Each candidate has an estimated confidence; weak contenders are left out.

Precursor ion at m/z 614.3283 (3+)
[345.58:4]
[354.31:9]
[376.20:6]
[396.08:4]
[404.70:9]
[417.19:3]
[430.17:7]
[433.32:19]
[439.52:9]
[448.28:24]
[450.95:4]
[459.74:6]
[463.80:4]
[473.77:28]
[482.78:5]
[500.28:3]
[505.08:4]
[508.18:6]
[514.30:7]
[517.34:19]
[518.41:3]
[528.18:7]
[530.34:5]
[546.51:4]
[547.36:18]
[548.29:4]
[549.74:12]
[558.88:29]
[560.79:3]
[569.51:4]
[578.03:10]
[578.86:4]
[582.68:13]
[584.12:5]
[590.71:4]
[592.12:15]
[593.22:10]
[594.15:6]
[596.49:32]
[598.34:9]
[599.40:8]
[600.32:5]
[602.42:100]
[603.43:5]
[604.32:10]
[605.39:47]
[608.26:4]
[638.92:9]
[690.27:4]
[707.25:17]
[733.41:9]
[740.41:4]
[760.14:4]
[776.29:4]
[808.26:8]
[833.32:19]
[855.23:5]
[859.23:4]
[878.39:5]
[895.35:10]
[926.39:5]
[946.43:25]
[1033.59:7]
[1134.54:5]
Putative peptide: (tmt)-AGFVGDGISTC(cam)NGK(tmt)
Confidence: 99%
Modified residues: a TMT 6/10/11-plex tag on the N-terminus, carbamidomethylation on C11 and a TMT 6/10/11-plex tag on K14
Matched intensity: 43%
Bonds covered: 10 of 13
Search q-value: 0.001
Organism: Mus musculus
Peak annotations:
[345.58:4] none
[354.31:9] y4++
[376.20:6] y1
[396.08:4] none
[404.70:9] y5++
[417.19:3] b7++
[430.17:7] none
[433.32:19] y2
[439.52:9] none
[448.28:24] y6++
[450.95:4] none
[459.74:6] none
[463.80:4] none
[473.77:28] b8++
[482.78:5] none
[500.28:3] none
[505.08:4] none
[508.18:6] none
[514.30:7] none
[517.34:19] b9++
[518.41:3] none
[528.18:7] none
[530.34:5] none
[546.51:4] none
[547.36:18] y3
[548.29:4] y3 isotope
[549.74:12] none
[558.88:29] b10-H2O++
[560.79:3] none
[569.51:4] none
[578.03:10] none
[578.86:4] none
[582.68:13] none
[584.12:5] none
[590.71:4] y9++
[592.12:15] none
[593.22:10] none
[594.15:6] none
[596.49:32] none
[598.34:9] none
[599.40:8] none
[600.32:5] none
[602.42:100] none
[603.43:5] none
[604.32:10] b4
[605.39:47] none
[608.26:4] none
[638.92:9] b11-H2O++
[690.27:4] y4-NH3
[707.25:17] y4
[733.41:9] b13++ or y12-H2O++
[740.41:4] none
[760.14:4] none
[776.29:4] b6
[808.26:8] y5
[833.32:19] b7
[855.23:5] none
[859.23:4] none
[878.39:5] y6-NH3
[895.35:10] y6
[926.39:5] none
[946.43:25] b8
[1033.59:7] b9
[1134.54:5] b10

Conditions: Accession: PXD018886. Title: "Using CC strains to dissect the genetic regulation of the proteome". The sample was taken from Mus musculus. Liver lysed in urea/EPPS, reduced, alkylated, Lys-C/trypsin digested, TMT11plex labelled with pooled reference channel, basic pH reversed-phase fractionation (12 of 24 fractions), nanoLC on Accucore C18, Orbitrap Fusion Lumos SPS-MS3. Proteins were digested with trypsin. Fragment spectra were generated by CID and measured on Orbitrap Fusion Lumos. Fragment m/z values are accurate only to about 0.5.